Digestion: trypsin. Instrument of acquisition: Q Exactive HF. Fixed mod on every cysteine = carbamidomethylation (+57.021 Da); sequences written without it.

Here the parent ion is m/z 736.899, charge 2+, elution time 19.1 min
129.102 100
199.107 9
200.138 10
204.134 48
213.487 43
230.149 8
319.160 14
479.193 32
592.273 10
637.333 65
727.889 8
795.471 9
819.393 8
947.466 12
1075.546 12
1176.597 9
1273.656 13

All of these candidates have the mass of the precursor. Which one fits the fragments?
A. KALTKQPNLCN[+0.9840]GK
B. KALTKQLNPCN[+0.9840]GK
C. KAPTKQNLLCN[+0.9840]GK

C fits best.

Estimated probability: 0.99
Fragment ions: 129.102 y1-H2O; 199.107 internal PT; 200.138 b2; 204.134 y2; 230.149 internal TK; 319.160 y3; 479.193 y4; 592.273 y5; 637.333 y11 2+; 727.889 precursor-H2O 2+; 819.393 y7; 947.466 y8; 1075.546 y9; 1176.597 y10; 1273.656 y11